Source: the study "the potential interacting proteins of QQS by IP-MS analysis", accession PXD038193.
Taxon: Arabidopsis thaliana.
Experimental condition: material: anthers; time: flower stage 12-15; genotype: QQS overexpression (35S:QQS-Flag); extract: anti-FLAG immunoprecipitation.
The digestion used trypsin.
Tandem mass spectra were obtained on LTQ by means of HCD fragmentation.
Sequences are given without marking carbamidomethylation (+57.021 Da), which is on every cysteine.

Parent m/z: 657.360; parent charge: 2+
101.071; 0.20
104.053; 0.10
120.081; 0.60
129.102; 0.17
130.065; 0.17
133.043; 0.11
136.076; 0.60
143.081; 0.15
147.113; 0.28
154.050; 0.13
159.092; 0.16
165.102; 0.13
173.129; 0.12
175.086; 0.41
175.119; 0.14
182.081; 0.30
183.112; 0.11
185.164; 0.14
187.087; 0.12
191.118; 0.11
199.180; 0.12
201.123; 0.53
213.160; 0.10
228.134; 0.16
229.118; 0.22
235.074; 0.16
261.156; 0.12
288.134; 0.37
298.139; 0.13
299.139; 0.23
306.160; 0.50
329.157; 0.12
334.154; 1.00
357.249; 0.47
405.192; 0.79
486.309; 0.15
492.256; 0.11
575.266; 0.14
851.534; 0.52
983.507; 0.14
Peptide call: EVSM(ox)PNGLLPLK
Match probability: 90%
Theoretical neutral mass: 1312.7061 Da | Matched intensity: 23% | Bonds covered: 4 of 11 | Protein: (thale cress) hypothetical protein (At1g56580, A0A178WAJ6) | Residues: 31-42
Ion assignments: 104.053 is M immonium, 129.102 is y1-H2O, 147.113 is y1, 201.123 is a2, 229.118 is b2, 298.139 is b3-H2O, 357.249 is y3, 851.534 is y8